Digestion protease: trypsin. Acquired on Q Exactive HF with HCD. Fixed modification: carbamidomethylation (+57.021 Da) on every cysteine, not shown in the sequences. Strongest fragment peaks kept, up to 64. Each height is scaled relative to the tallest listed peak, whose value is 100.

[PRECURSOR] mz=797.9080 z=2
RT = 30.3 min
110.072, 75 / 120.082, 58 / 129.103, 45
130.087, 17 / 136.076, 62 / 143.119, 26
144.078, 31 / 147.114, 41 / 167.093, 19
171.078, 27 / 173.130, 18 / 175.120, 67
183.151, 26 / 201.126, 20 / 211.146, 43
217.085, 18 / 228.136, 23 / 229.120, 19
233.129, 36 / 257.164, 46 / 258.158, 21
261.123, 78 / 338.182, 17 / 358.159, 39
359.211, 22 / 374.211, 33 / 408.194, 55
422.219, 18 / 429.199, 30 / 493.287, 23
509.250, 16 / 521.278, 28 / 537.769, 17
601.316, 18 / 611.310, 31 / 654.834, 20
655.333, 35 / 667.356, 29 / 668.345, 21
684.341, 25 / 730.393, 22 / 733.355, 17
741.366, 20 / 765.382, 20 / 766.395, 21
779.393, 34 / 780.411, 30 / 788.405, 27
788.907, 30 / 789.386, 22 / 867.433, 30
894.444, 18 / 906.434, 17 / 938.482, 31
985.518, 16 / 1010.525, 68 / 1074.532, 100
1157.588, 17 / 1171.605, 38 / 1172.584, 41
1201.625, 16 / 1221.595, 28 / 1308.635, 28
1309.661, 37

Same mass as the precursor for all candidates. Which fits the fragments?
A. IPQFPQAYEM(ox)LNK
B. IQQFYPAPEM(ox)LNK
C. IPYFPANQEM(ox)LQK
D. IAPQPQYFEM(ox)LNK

Select C (IPYFPANQEM(ox)LQK).

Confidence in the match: firm
Identified fragments:
  147.114 y1
  906.434 y7
  1074.532 y9
  537.769 y9^2
  1221.595 y10
  611.310 y10^2
  741.366 y12^2
  211.146 b2
  374.211 b3
  521.278 b4
  129.103 y1-18
  130.087 y1-17
  257.164 y2-18
  183.151 a2
  493.287 a4
  788.907 precursor-18^2
  789.386 precursor-17^2
  408.194 int(PYF)
  120.082 immonium F
  136.076 immonium Y